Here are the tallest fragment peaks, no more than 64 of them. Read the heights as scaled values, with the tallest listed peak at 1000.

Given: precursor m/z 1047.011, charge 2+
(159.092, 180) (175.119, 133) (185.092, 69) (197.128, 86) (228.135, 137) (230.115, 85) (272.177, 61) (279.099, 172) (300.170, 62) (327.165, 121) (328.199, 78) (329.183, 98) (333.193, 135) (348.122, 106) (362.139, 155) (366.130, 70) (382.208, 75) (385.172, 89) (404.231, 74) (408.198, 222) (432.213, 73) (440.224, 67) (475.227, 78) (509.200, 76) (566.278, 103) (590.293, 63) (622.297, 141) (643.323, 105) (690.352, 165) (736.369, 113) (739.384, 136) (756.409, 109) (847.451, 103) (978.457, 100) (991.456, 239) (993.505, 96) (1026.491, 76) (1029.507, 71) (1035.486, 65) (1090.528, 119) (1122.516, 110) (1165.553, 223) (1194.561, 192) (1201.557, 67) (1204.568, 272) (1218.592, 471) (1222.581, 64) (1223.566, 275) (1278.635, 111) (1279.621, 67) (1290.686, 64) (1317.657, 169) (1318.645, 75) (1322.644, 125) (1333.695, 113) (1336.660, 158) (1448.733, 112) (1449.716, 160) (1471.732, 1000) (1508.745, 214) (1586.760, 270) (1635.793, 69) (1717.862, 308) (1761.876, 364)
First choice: LFM(ox)VDPGVQVWDSATNAAR (99%)
Monoisotopic mass: 2092.0048 Da | Explained intensity: 38% | From protein: Putative prophage major tail sheath protein (gpFI, Q02TE1) | Order not shown by the fragments: L1-M3, P6-G7, W11-D12, S13-A18
Fragment annotation: y1 at 175.12, y7 at 690.35, y9 at 991.46, y10 at 1090.53, y11 at 1218.59, y12 at 1317.66, y14 at 1471.73, y14 2+ at 736.37, y15 at 1586.76, b3 at 408.20, b5 at 622.30, y3-NH3 at 300.17, y11-NH3 at 1201.56, int(M(ox)VD) at 362.14, int(PGVQ) at 382.21, immonium W at 159.09

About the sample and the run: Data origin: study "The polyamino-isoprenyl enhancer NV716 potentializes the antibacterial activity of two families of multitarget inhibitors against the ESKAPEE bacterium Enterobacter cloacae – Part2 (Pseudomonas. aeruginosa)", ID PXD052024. The sample analysed here came from Pseudomonas aeruginosa BWHPSA046. The sample: strain: PAO1; material: total cell lysate; extract: streptavidin enrichment of desthiobiotin-clicked proteins. enzyme=trypsin. The mass spectrometer was Q Exactive Plus. The software merged each recognised isotope cluster into one peak at charge 1.